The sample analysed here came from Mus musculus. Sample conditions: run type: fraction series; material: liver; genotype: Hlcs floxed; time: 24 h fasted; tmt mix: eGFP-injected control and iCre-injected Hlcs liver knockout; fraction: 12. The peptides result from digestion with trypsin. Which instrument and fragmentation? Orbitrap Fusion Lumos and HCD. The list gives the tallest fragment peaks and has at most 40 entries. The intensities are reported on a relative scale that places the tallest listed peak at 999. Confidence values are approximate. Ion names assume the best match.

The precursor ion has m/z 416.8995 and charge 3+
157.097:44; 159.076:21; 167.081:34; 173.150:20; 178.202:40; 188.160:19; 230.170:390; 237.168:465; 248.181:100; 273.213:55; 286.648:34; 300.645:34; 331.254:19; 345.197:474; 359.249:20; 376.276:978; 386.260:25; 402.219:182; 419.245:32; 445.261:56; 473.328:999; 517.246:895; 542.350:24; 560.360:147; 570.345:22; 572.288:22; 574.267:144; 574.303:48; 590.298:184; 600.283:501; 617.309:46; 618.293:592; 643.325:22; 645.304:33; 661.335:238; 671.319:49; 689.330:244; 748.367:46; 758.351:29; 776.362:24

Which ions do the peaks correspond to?
m/z 376.276: y1
m/z 473.328: y2
m/z 237.168: y2^2+
m/z 560.360: y3
m/z 345.197: b1
m/z 402.219: b2
m/z 517.246: b3
m/z 618.293: b4
m/z 689.330: b5
m/z 776.362: b6
m/z 359.249: y1-NH3
m/z 542.350: y3-H2O
m/z 600.283: b4-H2O
m/z 671.319: b5-H2O
m/z 758.351: b6-H2O
m/z 590.298: a4
m/z 661.335: a5
m/z 748.367: a6
m/z 159.076: internal AS
m/z 230.170: intact tag

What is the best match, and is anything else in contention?
(+229.16)-N(+0.98)GDTASPK(+229.16) (prob. 99%)

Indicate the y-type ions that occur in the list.
y1, y2 and y3.

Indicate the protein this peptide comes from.
Protein disulfide-isomerase (P4hb, P09103), residues 109 to 116.

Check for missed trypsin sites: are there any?
No, none.